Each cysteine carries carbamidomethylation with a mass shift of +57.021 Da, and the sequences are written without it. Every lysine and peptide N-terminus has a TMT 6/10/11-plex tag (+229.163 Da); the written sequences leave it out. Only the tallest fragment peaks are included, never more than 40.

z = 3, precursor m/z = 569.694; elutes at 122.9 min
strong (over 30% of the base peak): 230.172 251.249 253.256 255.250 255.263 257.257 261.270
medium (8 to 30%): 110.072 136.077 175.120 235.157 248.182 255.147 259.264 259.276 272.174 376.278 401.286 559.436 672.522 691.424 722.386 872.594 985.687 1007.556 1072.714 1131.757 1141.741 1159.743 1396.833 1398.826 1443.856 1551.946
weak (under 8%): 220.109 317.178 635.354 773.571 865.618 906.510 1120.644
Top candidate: KLTALSSYIPR (near certain)
Modified residues: only the fixed ones
Theoretical neutral mass: 1706.0496 Da
Matched intensity: 35%
Backbone bonds with an ion: 9 of 10
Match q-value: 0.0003
Precursor neutral mass: 1706.060 Da
Order taken from the database: Y8-I9
Peak annotations: 136.077 imm. Y; 175.120 y1; 230.172 whole tag; 255.147 y2-NH3; 272.174 y2; 401.286 b3++; 559.436 a1; 635.354 y5; 672.522 a2; 722.386 y6; 773.571 a3; 872.594 b4; 906.510 y8; 985.687 b5; 1007.556 y9; 1072.714 b6; 1120.644 y10; 1131.757 a7; 1141.741 b7-H2O; 1159.743 b7

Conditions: The sample under study is from Mytilus galloprovincialis. Recorded for this sample: material: oocytes; multiplexed conditions: seawater control, DMSO 1.5 M, ethylene glycol 1.5 M, each cryoprotectant with flash freezing or monitored slow freezing; fraction: 8. Digestion protease: trypsin. The instrument used was LTQ Orbitrap Elite.